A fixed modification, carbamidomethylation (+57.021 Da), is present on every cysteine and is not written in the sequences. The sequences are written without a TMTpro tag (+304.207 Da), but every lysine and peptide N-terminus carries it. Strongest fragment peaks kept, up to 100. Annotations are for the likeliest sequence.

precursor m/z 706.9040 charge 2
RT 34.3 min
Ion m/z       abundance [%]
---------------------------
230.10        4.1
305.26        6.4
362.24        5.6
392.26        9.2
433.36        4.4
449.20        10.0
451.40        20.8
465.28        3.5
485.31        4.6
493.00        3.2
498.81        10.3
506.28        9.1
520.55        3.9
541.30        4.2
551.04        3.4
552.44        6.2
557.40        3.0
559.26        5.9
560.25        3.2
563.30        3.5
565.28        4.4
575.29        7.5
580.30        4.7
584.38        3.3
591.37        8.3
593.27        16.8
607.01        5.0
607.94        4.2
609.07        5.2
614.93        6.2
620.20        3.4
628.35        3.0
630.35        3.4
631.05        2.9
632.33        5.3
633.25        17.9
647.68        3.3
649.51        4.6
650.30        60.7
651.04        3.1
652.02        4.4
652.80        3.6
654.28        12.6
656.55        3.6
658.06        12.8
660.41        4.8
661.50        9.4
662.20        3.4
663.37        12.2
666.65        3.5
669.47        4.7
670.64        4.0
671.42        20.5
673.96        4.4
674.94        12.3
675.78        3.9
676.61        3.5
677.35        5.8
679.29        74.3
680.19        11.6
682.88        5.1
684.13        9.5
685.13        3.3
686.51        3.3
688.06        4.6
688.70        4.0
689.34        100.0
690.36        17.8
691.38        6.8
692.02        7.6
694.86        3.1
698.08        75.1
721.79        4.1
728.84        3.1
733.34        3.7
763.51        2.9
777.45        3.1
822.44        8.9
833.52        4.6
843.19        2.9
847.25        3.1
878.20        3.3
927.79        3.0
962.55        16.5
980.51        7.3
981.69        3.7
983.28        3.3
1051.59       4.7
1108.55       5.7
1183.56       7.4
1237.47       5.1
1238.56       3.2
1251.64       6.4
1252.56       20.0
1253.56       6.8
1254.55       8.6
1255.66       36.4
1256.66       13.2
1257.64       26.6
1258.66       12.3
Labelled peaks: 451.40: y1 | 580.30: y2 | 822.44: y4 | 980.51: y6 | 1051.59: y7 | 362.24: b1 | 591.37: b4 | 833.52: b6 | 962.55: b7 | 698.08: precursor-18^2 | 981.69: y6 iso1
Likeliest peptide: GASANQEK
Chance of being right: 0.98
Formula: C47[13C]14H103N13[15N]4O20 | Monoisotopic mass: 1411.7916 Da | Bonds covered: 5 of 7 | Organism: Homo sapiens | Precursor neutral mass: 1411.793 Da | Stretches of unproven order: S3-A4, N5-Q6

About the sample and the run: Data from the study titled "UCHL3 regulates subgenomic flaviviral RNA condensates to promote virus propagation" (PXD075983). Sample origin: Homo sapiens. Sample details: strain: HEK293; material: streptavidin pulldown of cell lysate; extract: biotinylated proteins (BASU proximity labelling, streptavidin enrichment); mixed conditions: ZIKV sfRNA-BoxB or control RNA motif, Zika virus or mock infection. Proteins were cut into peptides with trypsin. Instrument: Q Exactive HF (fragmentation by CID). Fragment m/z values are accurate only to about 0.5.